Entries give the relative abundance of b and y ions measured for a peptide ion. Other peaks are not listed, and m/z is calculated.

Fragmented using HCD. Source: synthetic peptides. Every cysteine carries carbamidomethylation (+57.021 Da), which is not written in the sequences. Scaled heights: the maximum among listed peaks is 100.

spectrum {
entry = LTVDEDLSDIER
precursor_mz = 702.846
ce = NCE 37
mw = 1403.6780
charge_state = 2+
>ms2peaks
175.1190 | 50 "y1"; 215.1390 | 47 "b2"; 304.1616 | 11 "y2"; 417.2456 | 70 "y3"; 429.2344 | 5 "b4"; 532.2725 | 17 "y4"; 558.2770 | 1 "b5"; 619.3046 | 48 "y5";
673.3039 | 3 "b6"; 732.3887 | 88 "y6"; 847.4156 | 51 "y7"; 976.4582 | 56 "y8"; 1091.4851 | 100 "y9"; 1190.5536 | 50 "y10"; 1291.6012 | 12 "y11"
}

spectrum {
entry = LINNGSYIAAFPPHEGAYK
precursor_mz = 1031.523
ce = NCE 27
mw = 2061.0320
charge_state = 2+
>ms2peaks
227.1754 | 3 "b2"; 310.1761 | 3 "y2"; 341.2183 | 3 "b3"; 438.2347 | 8 "y4"; 455.2613 | 2 "b4"; 512.2827 | 3 "b5"; 567.2773 | 6 "y5"; 599.3148 | 3 "b6";
704.3362 | 8 "y6"; 762.3781 | 5 "b7"; 801.3890 | 5 "y7"; 875.4622 | 2 "b8"; 898.4418 | 100 "y8"; 918.4392 | 9 "y17^2"; 946.4993 | 4 "b9"; 1017.5364 | 6 "b10";
1045.5101 | 23 "y9"; 1116.5472 | 19 "y10"; 1164.6047 | 8 "b11"; 1187.5844 | 40 "y11"; 1300.6685 | 22 "y12"; 1463.7318 | 10 "y13"; 1550.7638 | 3 "y14"; 1607.7853 | 5 "y15"
}

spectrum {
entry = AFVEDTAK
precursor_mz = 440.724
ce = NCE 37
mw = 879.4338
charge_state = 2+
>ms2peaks
147.1128 | 80 "y1"; 218.1499 | 65 "y2"; 219.1128 | 69 "b2"; 319.1976 | 81 "y3"; 434.2245 | 63 "y4"; 563.2672 | 94 "y5"; 662.3356 | 100 "y6"; 809.4039 | 8 "y7"
}

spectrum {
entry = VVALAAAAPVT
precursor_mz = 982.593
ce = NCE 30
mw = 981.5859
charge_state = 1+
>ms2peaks
199.1441 | 8 "b2"; 219.1339 | 3 "y2"; 270.1812 | 36 "b3"; 316.1867 | 47 "y3"; 383.2653 | 15 "b4"; 387.2238 | 20 "y4"; 454.3024 | 35 "b5"; 525.3395 | 83 "b6";
529.2980 | 1 "y6"; 596.3766 | 100 "b7"; 667.4138 | 22 "b8"; 764.4665 | 1 "b9"
}

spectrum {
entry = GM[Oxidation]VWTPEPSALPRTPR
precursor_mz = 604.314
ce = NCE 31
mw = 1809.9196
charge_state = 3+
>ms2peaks
175.1190 | 2 "y1"; 205.0641 | 45 "b2"; 272.1717 | 2 "y2"; 304.1326 | 15 "b3"; 490.2119 | 4 "b4"; 497.7932 | 35 "y9^2"; 562.3146 | 5 "y10^2"; 591.2595 | 4 "b5";
610.8409 | 100 "y11^2"; 626.3733 | 2 "y5"; 661.3647 | 60 "y12^2"; 754.4044 | 52 "y13^2"; 803.9387 | 24 "y14^2"; 994.5792 | 3 "y9"; 1220.6746 | 2 "y11"
}

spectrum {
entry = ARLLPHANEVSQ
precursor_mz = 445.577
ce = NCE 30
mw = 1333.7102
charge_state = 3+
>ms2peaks
147.0764 | 34 "y1"; 228.1455 | 1 "b2"; 234.1084 | 18 "y2"; 276.1868 | 1 "b5^2"; 341.2296 | 2 "b3"; 344.7163 | 22 "b6^2"; 380.2348 | 15 "b7^2"; 437.2563 | 45 "b8^2";
454.3136 | 21 "b4"; 501.7776 | 100 "b9^2"; 551.3118 | 13 "b10^2"; 594.8278 | 6 "b11^2"; 688.4253 | 11 "b6"; 759.4624 | 6 "b7"; 1002.5479 | 2 "b9"
}

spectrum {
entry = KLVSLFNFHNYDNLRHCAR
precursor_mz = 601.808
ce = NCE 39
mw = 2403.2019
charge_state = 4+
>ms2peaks
175.1190 | 100 "y1"; 242.1863 | 10 "b2"; 246.1561 | 10 "y2"; 406.1867 | 4 "y3"; 463.7405 | 35 "y7^2"; 485.8935 | 10 "y11^3"; 543.2456 | 17 "y4"; 572.9306 | 6 "y13^3";
602.7856 | 12 "y9^2"; 621.9534 | 8 "y14^3"; 659.8071 | 48 "y10^2"; 699.3467 | 6 "y5"; 728.3365 | 42 "y11^2"; 801.8708 | 21 "y12^2"; 858.8922 | 25 "y13^2"; 926.4738 | 8 "y7";
932.4265 | 27 "y14^2"; 988.9684 | 6 "y15^2"; 1032.4845 | 12 "y16^2"
}

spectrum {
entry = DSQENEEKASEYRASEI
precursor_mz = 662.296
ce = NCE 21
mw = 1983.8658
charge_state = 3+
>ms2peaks
132.1019 | 35 "y1"; 203.0663 | 18 "b2"; 261.1445 | 7 "y2"; 331.1248 | 9 "b3"; 348.1765 | 4 "y3"; 369.6927 | 3 "y6^2"; 419.2137 | 4 "y4"; 434.2140 | 2 "y7^2";
460.1674 | 13 "b4"; 477.7300 | 6 "y8^2"; 480.6989 | 9 "b8^2"; 513.2485 | 1 "y9^2"; 516.2175 | 14 "b9^2"; 559.7335 | 12 "b10^2"; 574.2103 | 4 "b5"; 575.3148 | 9 "y5";
577.2960 | 11 "y10^2"; 641.8173 | 16 "y11^2"; 703.2529 | 4 "b6"; 705.7864 | 2 "b12^2"; 706.3386 | 12 "y12^2"; 738.3781 | 27 "y6"; 763.3601 | 54 "y13^2"; 783.8370 | 13 "b13^2";
819.3555 | 16 "b14^2"; 827.8814 | 94 "y14^2"; 832.2955 | 5 "b7"; 862.8715 | 27 "b15^2"; 867.4207 | 18 "y7"; 891.9106 | 47 "y15^2"; 927.3928 | 100 "b16^2"; 954.4527 | 17 "y8";
960.3905 | 2 "b8"; 1025.4899 | 6 "y9"; 1031.4276 | 5 "b9"; 1118.4596 | 1 "b10"
}

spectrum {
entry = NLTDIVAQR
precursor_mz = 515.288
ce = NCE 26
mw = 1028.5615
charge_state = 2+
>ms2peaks
175.1190 | 5 "y1"; 228.1343 | 73 "b2"; 303.1775 | 6 "y2"; 329.1819 | 14 "b3"; 374.2146 | 27 "y3"; 401.7245 | 3 "y7^2"; 444.2089 | 10 "b4"; 458.2665 | 4 "y8^2";
473.2831 | 37 "y4"; 557.2930 | 4 "b5"; 586.3671 | 19 "y5"; 656.3614 | 1 "b6"; 701.3940 | 36 "y6"; 802.4418 | 100 "y7"
}

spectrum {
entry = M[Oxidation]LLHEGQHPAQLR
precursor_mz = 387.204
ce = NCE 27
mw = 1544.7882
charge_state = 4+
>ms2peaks
175.1190 | 6 "y1"; 288.2030 | 8 "y2"; 292.6794 | 100 "y5^2"; 361.2088 | 7 "y6^2"; 374.2108 | 2 "b3"; 391.5355 | 28 "y10^3"; 413.1998 | 2 "b7^2"; 416.2616 | 33 "y3";
429.2302 | 27 "y11^3"; 453.7488 | 12 "y8^2"; 466.9249 | 7 "y12^3"; 487.2987 | 39 "y4"; 511.2697 | 1 "b4"; 518.2701 | 22 "y9^2"; 584.3515 | 50 "y5"; 586.7996 | 11 "y10^2";
643.3416 | 2 "y11^2"; 721.4104 | 3 "y6"; 825.3923 | 4 "b7"
}